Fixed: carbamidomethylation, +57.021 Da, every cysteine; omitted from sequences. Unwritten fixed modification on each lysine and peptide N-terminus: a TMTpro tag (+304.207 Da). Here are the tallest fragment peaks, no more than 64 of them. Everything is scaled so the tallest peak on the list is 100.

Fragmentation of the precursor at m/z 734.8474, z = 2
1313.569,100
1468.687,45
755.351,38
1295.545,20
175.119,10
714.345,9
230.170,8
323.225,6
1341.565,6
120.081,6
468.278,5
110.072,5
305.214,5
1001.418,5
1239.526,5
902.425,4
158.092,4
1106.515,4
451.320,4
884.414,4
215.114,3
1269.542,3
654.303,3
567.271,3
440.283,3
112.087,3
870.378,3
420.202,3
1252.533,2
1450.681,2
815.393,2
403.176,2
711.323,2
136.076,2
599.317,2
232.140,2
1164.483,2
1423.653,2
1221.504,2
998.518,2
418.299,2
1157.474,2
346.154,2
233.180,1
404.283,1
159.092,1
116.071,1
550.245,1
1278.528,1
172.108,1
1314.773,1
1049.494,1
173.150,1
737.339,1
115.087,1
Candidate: YMDTSFGMGR (prob. 99%)
Modifications: only the fixed ones | Precursor error: -0.6 ppm | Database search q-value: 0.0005 | Protein's organism: Python bivittatus | Stretches of unproven order: none
Assignments:
1313.569,100 unassigned
1468.687,45 precursor
755.351,38 y7
1295.545,20 unassigned
175.119,10 y1
714.345,9 b3
230.170,8 unassigned
323.225,6 unassigned
1341.565,6 unassigned
120.081,6 immonium F
468.278,5 b1
110.072,5 unassigned
305.214,5 intact tag
1001.418,5 y9
1239.526,5 unassigned
902.425,4 b5
158.092,4 y1-NH3
1106.515,4 b7
451.320,4 unassigned
884.414,4 b5-H2O
215.114,3 y2-NH3
1269.542,3 unassigned
654.303,3 y6
567.271,3 y5
440.283,3 a1
112.087,3 immonium R-NH3
870.378,3 y8
420.202,3 y4
1252.533,2 unassigned
1450.681,2 unassigned
815.393,2 b4
403.176,2 y4-NH3
711.323,2 unassigned
136.076,2 immonium Y
599.317,2 b2
232.140,2 y2
1164.483,2 unassigned
1423.653,2 unassigned
1221.504,2 unassigned
998.518,2 unassigned
418.299,2 unassigned
1157.474,2 unassigned
346.154,2 y3-NH3
233.180,1 unassigned
404.283,1 unassigned
159.092,1 unassigned
116.071,1 unassigned
550.245,1 y5-NH3
1278.528,1 unassigned
172.108,1 unassigned
1314.773,1 unassigned
1049.494,1 b6
173.150,1 unassigned
737.339,1 y7-H2O
115.087,1 unassigned

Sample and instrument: The sample derives from Python bivittatus. Sample conditions: material: heart ventricle tissue; mixed: pooled feeding timepoints (TMT multiplex). Protease for the digest: trypsin. MS/MS acquired on Q Exactive HF-X. The software merged each recognised isotope cluster into one peak at charge 1.